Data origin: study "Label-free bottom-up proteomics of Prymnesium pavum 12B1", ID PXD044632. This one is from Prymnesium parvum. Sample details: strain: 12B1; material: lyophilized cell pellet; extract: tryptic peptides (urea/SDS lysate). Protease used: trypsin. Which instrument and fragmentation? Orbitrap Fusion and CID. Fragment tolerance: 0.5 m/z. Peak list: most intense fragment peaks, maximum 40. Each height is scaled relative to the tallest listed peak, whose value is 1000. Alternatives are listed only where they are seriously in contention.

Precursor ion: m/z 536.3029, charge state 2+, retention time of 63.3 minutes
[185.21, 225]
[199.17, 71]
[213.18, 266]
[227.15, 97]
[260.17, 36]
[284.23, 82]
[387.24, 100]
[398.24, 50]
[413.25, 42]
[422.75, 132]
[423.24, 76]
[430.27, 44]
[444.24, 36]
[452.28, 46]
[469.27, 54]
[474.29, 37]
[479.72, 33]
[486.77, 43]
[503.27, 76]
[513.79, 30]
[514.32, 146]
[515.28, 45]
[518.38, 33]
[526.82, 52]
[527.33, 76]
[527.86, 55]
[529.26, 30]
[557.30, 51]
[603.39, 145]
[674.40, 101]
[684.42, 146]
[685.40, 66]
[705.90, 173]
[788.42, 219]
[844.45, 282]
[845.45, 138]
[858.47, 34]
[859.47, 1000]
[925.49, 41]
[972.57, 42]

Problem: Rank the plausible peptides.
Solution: VLANAEDVLK 99%

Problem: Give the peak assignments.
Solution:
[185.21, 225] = a2
[199.17, 71] = ?
[213.18, 266] = b2
[227.15, 97] = ?
[260.17, 36] = y2
[284.23, 82] = b3
[387.24, 100] = ?
[398.24, 50] = b4
[413.25, 42] = ?
[422.75, 132] = ?
[423.24, 76] = ?
[430.27, 44] = y8++
[444.24, 36] = ?
[452.28, 46] = b5-NH3
[469.27, 54] = b5
[474.29, 37] = y4
[479.72, 33] = ?
[486.77, 43] = y9++
[503.27, 76] = ?
[513.79, 30] = ?
[514.32, 146] = ?
[515.28, 45] = ?
[518.38, 33] = ?
[526.82, 52] = ?
[527.33, 76] = prec-H2O++
[527.86, 55] = ?
[529.26, 30] = ?
[557.30, 51] = ?
[603.39, 145] = y5
[674.40, 101] = y6
[684.42, 146] = ?
[685.40, 66] = ?
[705.90, 173] = ?
[788.42, 219] = y7
[844.45, 282] = ?
[845.45, 138] = ?
[858.47, 34] = ?
[859.47, 1000] = y8
[925.49, 41] = b9
[972.57, 42] = y9

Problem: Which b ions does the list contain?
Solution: b2, b3, b4, b5 and b9.

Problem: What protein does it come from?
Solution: Rab GDP dissociation inhibitor (AB1Y20_003888, A0AB34J913), residues 158 to 167.